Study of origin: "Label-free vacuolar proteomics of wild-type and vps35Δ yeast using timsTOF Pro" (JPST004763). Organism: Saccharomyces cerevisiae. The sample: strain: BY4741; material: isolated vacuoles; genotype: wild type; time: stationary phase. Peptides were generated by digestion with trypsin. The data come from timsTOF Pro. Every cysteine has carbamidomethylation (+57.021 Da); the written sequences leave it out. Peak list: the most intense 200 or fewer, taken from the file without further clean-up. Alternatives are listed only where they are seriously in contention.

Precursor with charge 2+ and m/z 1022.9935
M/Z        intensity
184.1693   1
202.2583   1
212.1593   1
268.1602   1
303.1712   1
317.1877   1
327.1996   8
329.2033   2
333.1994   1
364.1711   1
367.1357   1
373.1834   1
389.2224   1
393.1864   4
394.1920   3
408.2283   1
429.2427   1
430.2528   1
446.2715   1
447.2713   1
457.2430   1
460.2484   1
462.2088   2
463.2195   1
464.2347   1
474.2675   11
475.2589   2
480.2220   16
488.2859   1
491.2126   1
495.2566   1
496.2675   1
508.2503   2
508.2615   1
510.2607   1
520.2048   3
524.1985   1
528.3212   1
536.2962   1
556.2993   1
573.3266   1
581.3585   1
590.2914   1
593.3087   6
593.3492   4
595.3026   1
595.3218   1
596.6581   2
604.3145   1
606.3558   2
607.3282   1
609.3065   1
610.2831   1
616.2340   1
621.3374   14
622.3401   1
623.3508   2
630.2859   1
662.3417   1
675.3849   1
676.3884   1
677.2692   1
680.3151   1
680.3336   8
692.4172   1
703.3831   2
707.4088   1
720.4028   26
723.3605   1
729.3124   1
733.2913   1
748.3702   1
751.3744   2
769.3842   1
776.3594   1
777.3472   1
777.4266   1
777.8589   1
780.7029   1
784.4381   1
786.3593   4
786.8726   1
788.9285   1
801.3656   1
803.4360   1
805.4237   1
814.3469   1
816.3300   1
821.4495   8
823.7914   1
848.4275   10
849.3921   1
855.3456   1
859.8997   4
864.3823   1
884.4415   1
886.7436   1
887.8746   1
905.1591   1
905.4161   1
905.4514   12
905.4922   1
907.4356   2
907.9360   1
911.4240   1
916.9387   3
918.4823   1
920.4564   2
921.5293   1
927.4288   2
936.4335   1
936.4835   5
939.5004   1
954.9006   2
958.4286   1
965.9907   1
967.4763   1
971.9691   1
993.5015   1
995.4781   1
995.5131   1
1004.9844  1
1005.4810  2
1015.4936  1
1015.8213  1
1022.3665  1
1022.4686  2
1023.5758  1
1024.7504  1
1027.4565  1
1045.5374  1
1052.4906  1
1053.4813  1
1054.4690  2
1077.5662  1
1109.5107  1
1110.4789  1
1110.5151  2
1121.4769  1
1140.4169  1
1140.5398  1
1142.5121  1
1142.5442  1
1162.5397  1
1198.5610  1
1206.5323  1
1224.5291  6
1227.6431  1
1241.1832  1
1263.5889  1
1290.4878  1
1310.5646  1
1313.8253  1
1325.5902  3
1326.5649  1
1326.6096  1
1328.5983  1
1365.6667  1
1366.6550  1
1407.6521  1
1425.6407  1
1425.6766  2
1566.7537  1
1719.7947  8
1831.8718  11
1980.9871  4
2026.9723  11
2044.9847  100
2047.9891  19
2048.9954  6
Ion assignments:
ion	m/z
b3	327.20
y3	393.19
internal-IFF	408.23
a4	446.27
b4-NH3	457.24
y4-H2O	462.21
internal-FVTD	463.22
b4	474.27
y4	480.22
internal-FFVT	495.26
y5	593.31
b5-NH3	604.31
b5	621.34
b5 13C	622.34
y6	680.33
b6-NH3	703.38
b6	720.40
y7	751.37
y15-H2O(2+)	777.35
y15-NH3(2+)	777.86
y15(2+)	786.36
b7-H2O	803.44
b7	821.45
y8	848.43
y16(2+)	859.90
y9	905.45
y17-H2O(2+)	907.44
y17-H2O(2+) 13C	907.94
b8-H2O	918.48
b8	936.48
y18(2+)	965.99
b9	993.50
y10	1052.49
y11	1109.51
b10	1140.54
y12-H2O	1206.53
y12	1224.53
y13	1325.59
b13	1365.67
y17	1831.87
precursor	2044.98
Candidates, best first:
1. NVIFFVTDGM[Oxidation]GPASLSM[Oxidation]AR	very strong
Calculated monoisotopic mass: 2043.9758 Da
Intensity explained: 63%
Backbone bonds with an ion: 16 of 18
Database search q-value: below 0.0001
Source protein: Repressible alkaline phosphatase (PHO8, P11491)
Residues: 68-86
Order not shown by the fragments: M17-R19